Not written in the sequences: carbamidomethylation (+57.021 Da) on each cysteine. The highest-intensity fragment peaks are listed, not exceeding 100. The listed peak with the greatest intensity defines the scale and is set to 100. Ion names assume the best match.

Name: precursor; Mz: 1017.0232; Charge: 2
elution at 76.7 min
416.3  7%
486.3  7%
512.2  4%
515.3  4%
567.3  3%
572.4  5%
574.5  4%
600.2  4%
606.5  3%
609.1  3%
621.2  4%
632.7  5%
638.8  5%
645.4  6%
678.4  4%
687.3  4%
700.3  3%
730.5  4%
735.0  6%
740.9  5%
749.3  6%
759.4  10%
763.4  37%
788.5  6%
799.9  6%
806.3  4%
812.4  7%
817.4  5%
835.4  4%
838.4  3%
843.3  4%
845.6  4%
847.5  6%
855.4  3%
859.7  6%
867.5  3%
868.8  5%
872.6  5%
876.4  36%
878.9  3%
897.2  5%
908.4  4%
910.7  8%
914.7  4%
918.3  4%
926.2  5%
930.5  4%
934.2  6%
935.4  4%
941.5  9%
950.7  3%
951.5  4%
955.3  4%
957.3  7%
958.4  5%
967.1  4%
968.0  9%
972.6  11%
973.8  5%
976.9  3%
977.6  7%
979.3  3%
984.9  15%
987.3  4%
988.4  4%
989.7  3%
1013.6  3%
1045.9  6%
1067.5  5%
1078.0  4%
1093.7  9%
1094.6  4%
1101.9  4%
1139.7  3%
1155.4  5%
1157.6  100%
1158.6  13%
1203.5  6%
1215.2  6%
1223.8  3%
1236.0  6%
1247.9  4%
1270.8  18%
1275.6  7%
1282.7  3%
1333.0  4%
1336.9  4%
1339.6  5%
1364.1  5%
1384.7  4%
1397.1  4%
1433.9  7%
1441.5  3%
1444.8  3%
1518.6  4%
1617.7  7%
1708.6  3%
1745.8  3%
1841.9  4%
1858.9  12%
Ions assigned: y_3 +QLR at 416.3 | y_4 +V at 515.3 | y_6 +DE at 759.4 | y_10 at 1157.6 | y_11 +I at 1270.8 | b_4 at 486.3 | b_5 +N at 600.2 | b_6 +Y at 763.4 | b_7 +I at 876.4 | b_13 at 1518.6 | b_15 +VQ at 1745.8 | b_16 +L at 1858.9 | y_8-H2O at 941.5 | y_10-H2O at 1139.7 | b_16-NH3 at 1841.9 | a_5 at 572.4
First choice: [Formyl]-NLMVNYIPTTVDEVQLR - 0.90
PTMs: formylation on the N-terminus
Calculated monoisotopic mass: 2032.0299 Da
Matched intensity: 39%
Bonds covered: 9 of 16
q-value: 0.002
Measured neutral mass: 2032.032 Da

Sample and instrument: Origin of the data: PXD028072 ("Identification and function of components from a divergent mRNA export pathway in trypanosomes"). The sample was sourced from Trypanosoma cruzi Dm28c. Recorded for this sample: strain: Dm28c; genotype: wild type. The proteins underwent trypsin digestion. The instrument in this experiment was LTQ Orbitrap XL ETD. Fragment m/z values are accurate only to about 0.5.